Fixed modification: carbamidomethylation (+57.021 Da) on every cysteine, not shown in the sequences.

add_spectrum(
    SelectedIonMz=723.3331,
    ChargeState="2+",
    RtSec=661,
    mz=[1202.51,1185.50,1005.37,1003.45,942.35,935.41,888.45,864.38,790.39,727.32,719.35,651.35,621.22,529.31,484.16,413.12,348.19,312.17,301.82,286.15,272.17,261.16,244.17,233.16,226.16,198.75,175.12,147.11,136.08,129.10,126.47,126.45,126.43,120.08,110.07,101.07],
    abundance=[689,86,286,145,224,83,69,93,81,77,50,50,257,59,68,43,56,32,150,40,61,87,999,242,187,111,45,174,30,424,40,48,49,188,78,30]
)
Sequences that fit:
- FLSYAHACHDPK, probability 99%
Elemental formula: C65H92N18O18S
Calculated monoisotopic mass: 1444.6558 Da
Share of listed intensity explained: 68%
Protein match: Importin N-terminal domain-containing protein (SMACR_03497, A0A8S8ZF36)
Protein's organism: Sordaria macrospora
Observed mass: 1444.652 Da
Order not shown by the fragments: F1-L2, C8-D10
What each peak is:
  244.17 y2
  1202.51 b10
  129.10 y1-H2O
  233.16 a2
  120.08 immonium F
  226.16 y2-H2O
  147.11 y1
  864.38 y7
  261.16 b2
  1185.50 y10
  935.41 y8
  790.39 b7
  110.07 immonium H
  727.32 y6
  484.16 ACHD internal
  348.19 b3
  719.35 b6
  136.08 immonium Y

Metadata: Sample species: Sordaria macrospora. The sample: strain: R19027 (wild type); genotype: wild type; genome: PRJNA391581; material: mycelium; time: 7 days; medium: BMM liquid medium; method: trypsin digestion, pH 8. The protein sample was treated with trypsin for digestion.